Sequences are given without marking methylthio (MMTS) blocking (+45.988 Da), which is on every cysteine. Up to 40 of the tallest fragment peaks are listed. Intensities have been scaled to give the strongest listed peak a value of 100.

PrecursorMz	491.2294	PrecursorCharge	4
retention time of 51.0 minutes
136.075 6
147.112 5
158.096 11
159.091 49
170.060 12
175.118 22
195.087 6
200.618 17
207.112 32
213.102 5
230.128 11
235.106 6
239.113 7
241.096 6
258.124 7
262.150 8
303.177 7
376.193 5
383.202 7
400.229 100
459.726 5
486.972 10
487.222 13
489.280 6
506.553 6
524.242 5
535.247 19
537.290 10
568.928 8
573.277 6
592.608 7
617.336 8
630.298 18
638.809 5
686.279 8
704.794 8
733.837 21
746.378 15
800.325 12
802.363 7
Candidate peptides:
#1 WATHGRPEQVNCHPQR (firm, 99%)
Molecular formula: C82H124N30O23S2 | Monoisotopic mass: 1960.8897 Da | Share of listed intensity explained: 73% | Backbone bonds with an ion: 10 of 15 | Stretches of unproven order: G5-V10
Peaks accounted for: {"175.118": "y1", "303.177": "y2", "400.229": "y3", "200.618": "y3++", "537.290": "y4", "686.279": "y5", "800.325": "y6", "733.837": "y12++", "802.363": "y13++", "535.247": "y13+++", "568.928": "y14+++", "592.608": "y15+++", "258.124": "b2", "638.809": "b11++", "383.202": "y3-NH3", "573.277": "b10-NH3++", "630.298": "b11-NH3++", "704.794": "b12-NH3++", "230.128": "a2", "486.972": "p-NH3++++", "195.087": "internal HG", "239.113": "internal TH", "159.091": "W immonium", "487.222": "p-NH3++++ iso1"}

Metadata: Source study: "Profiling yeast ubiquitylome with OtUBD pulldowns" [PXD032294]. The specimen is from Saccharomyces cerevisiae. Sample conditions: material: whole cell lysate, affinity pulldown eluate; medium: YPD; time: mid-exponential phase. The protease used was trypsin. Acquisition instrument: Q Exactive.